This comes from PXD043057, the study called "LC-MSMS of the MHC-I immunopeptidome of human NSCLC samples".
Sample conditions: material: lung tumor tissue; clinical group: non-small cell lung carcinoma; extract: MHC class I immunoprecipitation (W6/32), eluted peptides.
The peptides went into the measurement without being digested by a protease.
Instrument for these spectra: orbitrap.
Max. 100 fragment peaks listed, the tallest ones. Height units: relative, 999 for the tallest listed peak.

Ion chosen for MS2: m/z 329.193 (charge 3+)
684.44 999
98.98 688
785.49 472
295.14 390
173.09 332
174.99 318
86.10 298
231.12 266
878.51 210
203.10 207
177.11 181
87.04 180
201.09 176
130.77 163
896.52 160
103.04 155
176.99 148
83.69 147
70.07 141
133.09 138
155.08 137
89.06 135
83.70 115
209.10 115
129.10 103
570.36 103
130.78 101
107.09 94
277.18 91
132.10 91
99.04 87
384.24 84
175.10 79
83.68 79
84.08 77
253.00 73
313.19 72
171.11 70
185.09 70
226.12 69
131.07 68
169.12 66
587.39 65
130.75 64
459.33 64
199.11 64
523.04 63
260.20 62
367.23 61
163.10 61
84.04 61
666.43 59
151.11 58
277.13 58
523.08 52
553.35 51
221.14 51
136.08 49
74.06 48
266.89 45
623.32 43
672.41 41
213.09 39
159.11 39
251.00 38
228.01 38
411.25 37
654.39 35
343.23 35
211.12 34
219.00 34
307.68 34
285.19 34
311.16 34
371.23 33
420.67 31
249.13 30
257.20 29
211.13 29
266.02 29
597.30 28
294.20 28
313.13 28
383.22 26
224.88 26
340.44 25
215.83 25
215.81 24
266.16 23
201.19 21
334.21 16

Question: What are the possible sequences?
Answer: AETPQAKKI
Probability: 0.99
Competing matches: nothing close

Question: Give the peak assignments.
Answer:
| m/z | ion |
|---|---|
| 70.07 | imm P |
| 74.06 | imm T |
| 84.04 | imm E-18 |
| 84.08 | imm K-17 |
| 86.10 | imm L/I |
| 132.10 | y1 |
| 173.09 | a2 |
| 201.09 | b2 |
| 260.20 | y2 |
| 294.20 | y5^2+ |
| 334.21 | y6-17^2+ |
| 384.24 | y7-18^2+ |
| 459.33 | y4 |
| 553.35 | int(PQAKK) |
| 570.36 | y5-17 |
| 587.39 | y5 |
| 684.44 | y6 |
| 785.49 | y7 |
| 896.52 | y8-18 |

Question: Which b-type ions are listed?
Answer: b2.

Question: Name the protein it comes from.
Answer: Nucleolar and coiled-body phosphoprotein 1 (NOLC1, Q14978), residues 595 to 603.